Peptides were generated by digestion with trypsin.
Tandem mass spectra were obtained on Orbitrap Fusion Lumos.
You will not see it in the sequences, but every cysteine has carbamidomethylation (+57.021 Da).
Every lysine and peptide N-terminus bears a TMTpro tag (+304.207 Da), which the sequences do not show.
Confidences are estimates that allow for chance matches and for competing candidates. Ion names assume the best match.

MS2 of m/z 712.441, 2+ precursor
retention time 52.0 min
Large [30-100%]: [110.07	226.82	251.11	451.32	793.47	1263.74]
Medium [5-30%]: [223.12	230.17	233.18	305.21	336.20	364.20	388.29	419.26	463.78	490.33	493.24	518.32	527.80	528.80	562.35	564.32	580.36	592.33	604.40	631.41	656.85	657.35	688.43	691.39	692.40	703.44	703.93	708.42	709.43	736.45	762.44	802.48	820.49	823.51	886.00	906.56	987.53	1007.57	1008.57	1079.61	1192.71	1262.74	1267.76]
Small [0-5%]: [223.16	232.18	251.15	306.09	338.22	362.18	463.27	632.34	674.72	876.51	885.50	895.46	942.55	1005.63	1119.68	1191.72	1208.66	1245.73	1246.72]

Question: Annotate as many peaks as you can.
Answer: 305.21: tag ion; 419.26: b1; 451.32: y1; 490.33: a2; 518.32: b2; 631.41: b3; 688.43: b4; 703.44: parent-H2O++; 703.93: parent-NH3++; 736.45: y4; 793.47: y5; 906.56: y6; 1005.63: y7

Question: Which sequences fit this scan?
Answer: NVLGPTSK [95%]

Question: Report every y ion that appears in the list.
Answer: y1, y4, y5, y6 and y7.

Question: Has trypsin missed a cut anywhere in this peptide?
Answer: Zero.

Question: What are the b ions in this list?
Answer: b1, b2, b3 and b4.

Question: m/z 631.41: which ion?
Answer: The identity of the m/z 631.41 peak is b3: the first 3 residues (NVL), charge 1+.